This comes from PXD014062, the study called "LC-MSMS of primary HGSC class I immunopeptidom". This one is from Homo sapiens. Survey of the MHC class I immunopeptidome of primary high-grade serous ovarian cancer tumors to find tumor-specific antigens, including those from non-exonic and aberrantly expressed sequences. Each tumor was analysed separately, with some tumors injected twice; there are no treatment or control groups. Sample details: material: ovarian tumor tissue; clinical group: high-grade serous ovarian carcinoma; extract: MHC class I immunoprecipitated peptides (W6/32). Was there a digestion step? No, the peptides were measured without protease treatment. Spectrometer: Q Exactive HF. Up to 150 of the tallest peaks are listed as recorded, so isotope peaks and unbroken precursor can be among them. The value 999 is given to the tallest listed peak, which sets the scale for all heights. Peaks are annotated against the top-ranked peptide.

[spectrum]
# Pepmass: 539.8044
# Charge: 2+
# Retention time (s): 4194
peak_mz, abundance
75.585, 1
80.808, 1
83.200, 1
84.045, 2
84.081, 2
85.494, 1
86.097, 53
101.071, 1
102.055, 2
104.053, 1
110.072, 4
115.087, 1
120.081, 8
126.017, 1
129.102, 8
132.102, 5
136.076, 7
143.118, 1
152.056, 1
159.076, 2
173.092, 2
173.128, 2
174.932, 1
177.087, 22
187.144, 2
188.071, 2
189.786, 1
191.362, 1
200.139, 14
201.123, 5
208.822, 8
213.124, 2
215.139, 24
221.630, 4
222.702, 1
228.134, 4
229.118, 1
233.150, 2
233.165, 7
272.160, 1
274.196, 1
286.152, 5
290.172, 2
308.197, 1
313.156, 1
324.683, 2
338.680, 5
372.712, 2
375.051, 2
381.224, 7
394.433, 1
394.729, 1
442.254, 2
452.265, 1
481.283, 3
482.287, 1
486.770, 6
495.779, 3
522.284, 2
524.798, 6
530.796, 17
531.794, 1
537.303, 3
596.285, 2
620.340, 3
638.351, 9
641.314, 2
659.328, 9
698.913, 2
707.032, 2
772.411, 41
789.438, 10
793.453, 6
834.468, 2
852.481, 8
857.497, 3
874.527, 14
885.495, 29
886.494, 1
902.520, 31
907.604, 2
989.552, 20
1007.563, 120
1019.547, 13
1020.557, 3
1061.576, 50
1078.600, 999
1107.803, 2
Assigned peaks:
177.087  y2
290.172  y3
793.453  y7
286.152  b2
442.254  b3
338.680  b5^2+
789.438  b6
902.520  b7
989.552  b8
159.076  y2-H2O
272.160  y3-H2O
659.328  b5-NH3
772.411  b6-NH3
885.495  b7-NH3
486.770  b8-NH3^2+
874.527  a7
530.796  parent-H2O^2+
1078.600  parent
84.045  Imm-E-H2O
86.097  Imm-L/I
102.055  Imm-E
120.081  Imm-F
886.494  b7-NH3 M+1
Proposed sequence: RERFSLLSA - good
Theoretical neutral mass: 1077.5931 Da | Precursor mass error: +1.1 ppm | Intensity explained: 77% | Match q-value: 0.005 | Source protein: Scavenger receptor class A member 3 (SCARA3, Q6AZY7) | Position in protein: 414-422 | Organism: Homo sapiens | Observed mass: 1077.594 Da | Order taken from the database: R1-E2, F4-S5